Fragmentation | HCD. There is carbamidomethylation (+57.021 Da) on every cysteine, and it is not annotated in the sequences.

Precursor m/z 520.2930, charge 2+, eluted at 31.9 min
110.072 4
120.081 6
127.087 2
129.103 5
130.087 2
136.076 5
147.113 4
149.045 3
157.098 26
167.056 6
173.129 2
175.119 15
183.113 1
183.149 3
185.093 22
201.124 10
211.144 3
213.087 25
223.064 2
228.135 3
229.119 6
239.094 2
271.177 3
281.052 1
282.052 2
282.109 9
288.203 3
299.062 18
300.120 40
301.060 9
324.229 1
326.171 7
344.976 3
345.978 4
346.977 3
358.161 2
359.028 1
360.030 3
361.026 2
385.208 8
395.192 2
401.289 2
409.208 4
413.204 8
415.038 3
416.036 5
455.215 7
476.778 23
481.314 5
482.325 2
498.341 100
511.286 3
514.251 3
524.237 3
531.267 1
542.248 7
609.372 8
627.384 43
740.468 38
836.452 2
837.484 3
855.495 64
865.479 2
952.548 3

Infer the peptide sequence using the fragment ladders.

The precursor ion (m/z 520.2930, charge 2+) has a neutral mass of 1038.571 Da.

y series, C-terminal residue first, counted from water plus a proton (19.018):
y1 175.119: +156.101 = R
y2 288.203: +113.084 = L/I
y3 401.289: +113.086 = L/I
y4 498.341: +97.052 = P
y5 627.384: +129.043 = E
y6 740.468: +113.084 = L/I
y7 855.495: +115.027 = D
y8 952.548: +97.053 = P
Intact peptide (MH+) less the final y ion: 87.03 = S

b ladder, starting at 1.007 for a proton, read from the N-terminus:
b2 185.093: +184.086 = a gap that could be P + S
b3 300.120: +115.027 = D
b4 413.204: +113.084 = L/I
b5 542.248: +129.044 = E

The peptide in the match is SPDLEPILR, at 1038.571 Da by calculation. Note that the steps do not separate L from I.

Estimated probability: 99%
Fragment ions: {"157.10": "a2", "175.12": "y1", "183.15": "int PI-CO", "185.09": "b2", "201.12": "int DL-CO", "211.14": "int PI", "213.09": "int PD", "229.12": "int DL", "271.18": "y2-NH3", "282.11": "b3-H2O", "288.20": "y2", "300.12": "b3", "324.23": "int PIL", "326.17": "int PDL", "358.16": "int DLE", "385.21": "a4", "395.19": "b4-H2O", "401.29": "y3", "413.20": "b4", "455.22": "int PDLE", "476.78": "y8++", "481.31": "y4-NH3", "498.34": "y4", "511.29": "precursor-H2O++", "514.25": "a5", "524.24": "b5-H2O", "542.25": "b5", "609.37": "y5-H2O", "627.38": "y5", "740.47": "y6", "837.48": "y7-H2O", "855.50": "y7", "952.55": "y8"}